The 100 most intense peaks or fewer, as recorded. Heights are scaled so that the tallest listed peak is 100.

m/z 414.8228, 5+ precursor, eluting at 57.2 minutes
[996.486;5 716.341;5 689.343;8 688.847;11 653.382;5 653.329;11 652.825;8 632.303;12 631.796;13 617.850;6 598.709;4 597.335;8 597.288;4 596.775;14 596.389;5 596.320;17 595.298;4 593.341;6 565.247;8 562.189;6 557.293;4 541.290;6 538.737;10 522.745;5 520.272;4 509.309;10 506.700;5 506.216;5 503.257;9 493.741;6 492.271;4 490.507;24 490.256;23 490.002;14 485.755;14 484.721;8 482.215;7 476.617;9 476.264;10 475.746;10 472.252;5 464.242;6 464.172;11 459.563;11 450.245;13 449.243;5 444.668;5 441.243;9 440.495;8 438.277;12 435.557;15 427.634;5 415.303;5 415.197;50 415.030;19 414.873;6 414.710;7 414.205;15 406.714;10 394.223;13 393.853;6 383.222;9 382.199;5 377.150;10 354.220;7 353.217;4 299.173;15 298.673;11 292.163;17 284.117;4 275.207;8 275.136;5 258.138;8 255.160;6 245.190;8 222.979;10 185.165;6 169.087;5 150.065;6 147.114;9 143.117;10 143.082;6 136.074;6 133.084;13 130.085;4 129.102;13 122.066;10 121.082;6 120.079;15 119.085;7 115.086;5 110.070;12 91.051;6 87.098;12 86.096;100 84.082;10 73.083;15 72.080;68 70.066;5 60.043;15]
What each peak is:
86.096,immonium L/I
72.080,immonium V
435.557,b13+++
60.043,immonium S
73.083,immonium V isotope
120.079,immonium F
129.102,y1-H2O
450.245,b5
438.277,y3
87.098,immonium L/I isotope
110.070,immonium H
653.329,b13++ isotope
298.673,y5++
509.309,y4
84.082,immonium K-NH3
143.117,a2
503.257,y14+++
147.114,y1
441.243,y8++
275.207,y2
652.825,b13++
255.160,y4++
136.074,immonium Y
996.486,y9
130.085,y1-NH3
595.298,b12++
Interpretation: LGAAHLGLGHFDDAVSAYKK
P(correct): 0.99
Other contenders: none found
Molecular formula: C94H144N26O27; Precursor error: +4.0 ppm; Intensity explained: 38%; Bond coverage: 10 of 19; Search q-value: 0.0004; Order taken from the database: L1-H5, G7-F11, A14-V15

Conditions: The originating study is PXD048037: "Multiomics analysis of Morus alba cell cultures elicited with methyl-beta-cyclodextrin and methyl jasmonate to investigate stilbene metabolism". The sample analysed here came from Morus alba. Experimental condition: material: suspension culture cells; extract: total protein, phenol extraction, tryptic digest. Proteins were subjected to digestion with trypsin. The mass spectrometer used was 6550 iFunnel Q-TOF LC/MS, with CID as the fragmentation method.